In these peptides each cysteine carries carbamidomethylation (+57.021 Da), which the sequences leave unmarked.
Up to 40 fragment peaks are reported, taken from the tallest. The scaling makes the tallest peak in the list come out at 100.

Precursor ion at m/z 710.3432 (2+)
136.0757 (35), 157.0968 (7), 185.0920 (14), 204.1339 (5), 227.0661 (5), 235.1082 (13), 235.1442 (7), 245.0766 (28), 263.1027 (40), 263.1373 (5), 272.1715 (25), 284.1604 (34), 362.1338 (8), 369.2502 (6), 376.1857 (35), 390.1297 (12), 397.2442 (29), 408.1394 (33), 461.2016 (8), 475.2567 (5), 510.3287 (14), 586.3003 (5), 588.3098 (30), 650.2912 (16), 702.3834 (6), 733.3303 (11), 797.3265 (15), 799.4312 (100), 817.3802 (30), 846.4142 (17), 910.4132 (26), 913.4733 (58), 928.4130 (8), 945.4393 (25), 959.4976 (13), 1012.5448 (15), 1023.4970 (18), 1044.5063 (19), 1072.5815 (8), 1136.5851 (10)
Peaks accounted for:
y2	272.1715
y6	702.3834
y7	799.4312
y8	913.4733
y9	1012.5448
y10++	588.3098
b2	245.0766
b3	408.1394
b2-H2O	227.0661
b3-H2O	390.1297
internal PS-CO	157.0968
internal PS	185.0920
internal YV-CO	235.1442
internal YV	263.1373
Imm-Y	136.0757
Best match: EDYVNPSTLEPR
Confidence in the match: 99%
Modified residues: none
Chemical formula: C61H94N16O23
Error: +2.9 ppm
Intensity explained: 48%
Backbone bonds with an ion: 6 of 11
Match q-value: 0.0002
Neutral mass: 1418.672 Da
Order not fixed by the main ion series: E1-D2, S7-E10, P11-R12

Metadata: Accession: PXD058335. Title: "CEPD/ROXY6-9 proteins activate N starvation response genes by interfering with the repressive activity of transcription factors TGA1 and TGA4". organism=Arabidopsis thaliana. The sample: strain: Col-0; material: root; treatment: biotin 150 µM, 1 h; extract: streptavidin pull-down of biotinylated proteins. Digestion protease: trypsin. The mass spectrometer used for acquisition was Q Exactive HF. The software merged each recognised isotope cluster into one peak at charge 1.